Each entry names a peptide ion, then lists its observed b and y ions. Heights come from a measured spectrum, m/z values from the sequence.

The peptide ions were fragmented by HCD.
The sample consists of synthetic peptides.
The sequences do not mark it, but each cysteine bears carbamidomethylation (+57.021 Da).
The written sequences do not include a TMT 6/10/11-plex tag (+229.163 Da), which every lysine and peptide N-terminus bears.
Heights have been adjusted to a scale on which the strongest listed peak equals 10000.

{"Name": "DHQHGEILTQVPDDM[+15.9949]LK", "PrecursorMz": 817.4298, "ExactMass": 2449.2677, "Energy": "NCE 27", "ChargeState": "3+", "peaks": [[345.197, 400, "b1"], [374.190, 400, "b4(2+)"], [376.276, 1100, "y1"], [402.701, 400, "b5(2+)"], [467.222, 2800, "b6(2+)"], [482.256, 5498, "b2"], [489.360, 400, "y2"], [523.764, 4299, "b7(2+)"], [531.789, 500, "y7(2+)"], [580.307, 3999, "b8(2+)"], [610.315, 500, "b3"], [630.830, 2400, "b9(2+)"], [636.395, 600, "y3"], [694.860, 7300, "b10(2+)"], [744.394, 8599, "b11(2+)"], [747.374, 600, "b4"], [751.422, 700, "y4"], [804.395, 200, "b5"], [866.449, 500, "y5"], [907.947, 200, "b14(2+)"], [933.438, 400, "b6"], [963.502, 10000, "y6"], [1046.522, 400, "b7"], [1062.570, 1100, "y7"], [1159.606, 500, "b8"], [1190.629, 300, "y8"], [1291.677, 600, "y9"], [1388.712, 200, "b10"], [1404.761, 200, "y10"], [1487.780, 500, "b11"]]}

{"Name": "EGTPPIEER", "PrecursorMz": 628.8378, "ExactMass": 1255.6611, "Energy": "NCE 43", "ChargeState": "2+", "peaks": [[175.119, 7500, "y1"], [304.162, 7300, "y2"], [359.213, 2500, "b1"], [370.701, 100, "y6(2+)"], [416.234, 2500, "b2"], [433.204, 500, "y3"], [517.282, 10000, "b3"], [546.288, 200, "y4"], [614.335, 300, "b4"], [643.341, 800, "y5"], [711.387, 100, "b5"], [740.394, 3401, "y6"], [824.472, 800, "b6"], [841.441, 300, "y7"], [898.463, 2000, "y8"], [953.514, 600, "b7"]]}

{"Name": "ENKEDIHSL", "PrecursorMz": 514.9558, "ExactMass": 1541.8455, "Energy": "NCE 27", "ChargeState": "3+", "peaks": [[110.071, 2856, "imm. H"], [219.134, 1428, "y2"], [356.193, 952, "y3"], [469.277, 952, "y4"], [537.795, 10000, "b5(2+)"], [594.337, 7144, "b6(2+)"], [662.867, 1904, "b7(2+)"]]}

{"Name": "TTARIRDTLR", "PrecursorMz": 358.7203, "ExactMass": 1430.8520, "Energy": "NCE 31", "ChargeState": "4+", "peaks": [[175.119, 7700, "y1"], [288.203, 3601, "y2"], [310.201, 900, "b6(3+)"], [310.526, 400, "y7(3+)"], [330.206, 2600, "b4(2+)"], [330.693, 1200, "y5(2+)"], [331.218, 10000, "b1"], [334.205, 800, "y8(3+)"], [348.543, 4399, "b7(3+)"], [367.888, 1100, "y9(3+)"], [382.226, 700, "b8(3+)"], [386.748, 600, "b5(2+)"], [387.235, 4399, "y6(2+)"], [389.251, 5498, "y3"], [419.921, 700, "b9(3+)"], [432.266, 4099, "b2"], [465.286, 300, "y7(2+)"], [503.303, 1000, "b3"], [504.278, 2700, "y4"], [551.328, 500, "y9(2+)"]]}

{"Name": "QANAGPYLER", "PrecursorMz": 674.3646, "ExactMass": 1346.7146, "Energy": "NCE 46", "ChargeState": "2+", "peaks": [[175.119, 9902, "y1"], [304.162, 900, "y2"], [358.229, 6299, "b1"], [417.246, 700, "y3"], [429.266, 3101, "b2"], [543.309, 6602, "b3"], [580.309, 300, "y4"], [614.346, 3101, "b4"], [671.367, 10000, "b5"], [677.362, 900, "y5"], [734.383, 1100, "y6"], [768.420, 400, "b6"], [805.420, 900, "y7"], [919.463, 500, "y8"], [931.484, 900, "b7"], [990.500, 900, "y9"]]}

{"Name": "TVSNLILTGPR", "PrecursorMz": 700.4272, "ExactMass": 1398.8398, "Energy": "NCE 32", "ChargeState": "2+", "peaks": [[272.172, 1200, "y2"], [329.193, 2300, "y3"], [331.218, 7500, "b1"], [430.241, 900, "y4"], [430.286, 3799, "b2"], [517.318, 1801, "b3"], [543.325, 2100, "y5"], [631.361, 5298, "b4"], [656.409, 2100, "y6"], [744.445, 10000, "b5"], [769.493, 1300, "y7"], [857.529, 8398, "b6"], [883.536, 1801, "y8"], [1069.636, 5200, "y10"], [1071.661, 3000, "b8"], [1128.683, 1200, "b9"]]}

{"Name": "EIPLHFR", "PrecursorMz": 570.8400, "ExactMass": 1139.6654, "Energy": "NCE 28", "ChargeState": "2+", "peaks": [[175.119, 10000, "y1"], [322.187, 1899, "y2"], [359.213, 6802, "b1"], [410.250, 4299, "b5(2+)"], [459.246, 600, "y3"], [472.297, 6299, "b2"], [483.784, 3101, "b6(2+)"], [669.383, 8901, "y5"], [682.434, 4299, "b4"], [782.467, 5298, "y6"], [819.493, 3999, "b5"], [966.561, 3601, "b6"]]}

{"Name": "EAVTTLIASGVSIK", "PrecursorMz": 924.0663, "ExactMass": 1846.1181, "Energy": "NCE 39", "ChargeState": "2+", "peaks": [[359.213, 6699, "b1"], [376.276, 9600, "y1"], [430.250, 10000, "b2"], [489.360, 2900, "y2"], [502.321, 300, "y8(2+)"], [529.318, 8198, "b3"], [576.392, 6001, "y3"], [630.366, 4299, "b4"], [675.460, 1200, "y4"], [731.414, 6299, "b5"], [732.482, 2700, "y5"], [819.514, 3799, "y6"], [844.498, 6499, "b6"], [890.551, 6001, "y7"], [957.582, 4399, "b7"], [1003.635, 3000, "y8"], [1028.619, 2200, "b8"], [1115.651, 800, "b9"], [1116.719, 1500, "y9"], [1172.672, 500, "b10"], [1217.767, 1200, "y10"], [1271.741, 800, "b11"], [1318.814, 1801, "y11"], [1358.773, 400, "b12"], [1417.883, 500, "y12"], [1471.857, 100, "b13"], [1488.920, 500, "y13"]]}